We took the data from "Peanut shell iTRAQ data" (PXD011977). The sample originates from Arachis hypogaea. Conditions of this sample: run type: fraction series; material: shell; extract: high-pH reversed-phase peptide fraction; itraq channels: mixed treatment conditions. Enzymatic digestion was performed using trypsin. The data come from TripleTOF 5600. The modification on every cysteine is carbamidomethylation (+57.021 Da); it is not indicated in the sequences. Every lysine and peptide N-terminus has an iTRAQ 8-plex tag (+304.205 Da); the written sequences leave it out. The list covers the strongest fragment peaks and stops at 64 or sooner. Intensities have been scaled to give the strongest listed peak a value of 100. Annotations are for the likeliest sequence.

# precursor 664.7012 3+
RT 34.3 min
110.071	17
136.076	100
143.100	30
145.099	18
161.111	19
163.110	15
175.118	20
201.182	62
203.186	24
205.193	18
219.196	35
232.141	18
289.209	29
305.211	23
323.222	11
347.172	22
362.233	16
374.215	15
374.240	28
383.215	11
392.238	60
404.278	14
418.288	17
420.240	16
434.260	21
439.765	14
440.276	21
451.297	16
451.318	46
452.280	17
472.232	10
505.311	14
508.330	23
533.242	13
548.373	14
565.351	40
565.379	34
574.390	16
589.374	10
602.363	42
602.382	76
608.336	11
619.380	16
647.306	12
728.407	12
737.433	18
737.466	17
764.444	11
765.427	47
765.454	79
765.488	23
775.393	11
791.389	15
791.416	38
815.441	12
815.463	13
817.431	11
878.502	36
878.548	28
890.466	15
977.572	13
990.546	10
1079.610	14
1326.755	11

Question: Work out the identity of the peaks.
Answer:
- 451.318: y1+ +K
- 508.330: y2+ +G
- 565.351: y3+ +G
- 815.463: y5+ +SY
- 392.238: b1+ +S
- 602.382: b3+ +PL
- 765.454: b4+ +Y
- 574.390: a3+
- 136.076: Imm-Y
- 305.211: whole tag

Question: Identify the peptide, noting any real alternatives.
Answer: SPLYIVAESYGGK (almost certain, 99%)

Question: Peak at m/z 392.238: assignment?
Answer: m/z 392.238 is due to b1+, that is, the first residue (S), charge 1+.